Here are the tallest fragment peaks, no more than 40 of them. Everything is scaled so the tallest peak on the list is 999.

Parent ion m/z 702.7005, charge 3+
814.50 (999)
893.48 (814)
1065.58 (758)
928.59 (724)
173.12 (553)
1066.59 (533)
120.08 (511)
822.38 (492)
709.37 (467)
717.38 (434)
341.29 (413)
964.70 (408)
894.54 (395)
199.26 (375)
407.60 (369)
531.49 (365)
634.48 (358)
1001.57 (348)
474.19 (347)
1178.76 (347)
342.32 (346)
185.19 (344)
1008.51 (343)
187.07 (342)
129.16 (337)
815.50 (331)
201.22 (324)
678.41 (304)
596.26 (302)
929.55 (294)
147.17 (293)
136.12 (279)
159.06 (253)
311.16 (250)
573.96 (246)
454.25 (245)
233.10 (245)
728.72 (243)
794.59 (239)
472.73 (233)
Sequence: YREM[Oxidation]LIADGINPNELLTK (confident)
Elemental formula: C92H152N24O30S
Backbone bonds with an ion: 11 of 17
Protein: DNA-binding protein H-NS homolog (hns, P57360)
Protein positions: 61-78
Neutral mass: 2105.080 Da
Order not fixed by the main ion series: Y1-M4, N13-E14, L15-T17
Assigned peaks:
y1	147.17
y4	474.19
y6	717.38
y7	814.50
y8	928.59
b4	596.26
b5	709.37
b6	822.38
b7	893.48
b8	1008.51
b9	1065.58
b10	1178.76
y1-H2O	129.16
a6	794.59
imm Y	136.12
y7 isotope	815.50
b7 isotope	894.54
y8 isotope	929.55
b9 isotope	1066.59

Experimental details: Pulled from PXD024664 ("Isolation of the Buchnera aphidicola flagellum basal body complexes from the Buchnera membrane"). Sample organism: Buchnera aphidicola str. APS (Acyrthosiphon pisum). Sample details: strain: APS (symbiont of Acyrthosiphon pisum); material: Buchnera cells isolated from pea aphids; host: Acyrthosiphon pisum line LSR1, 4th instar. Digestion enzyme: trypsin. Measured on Orbitrap Fusion. Fragments were measured at unit resolution, so match them within 0.5 m/z.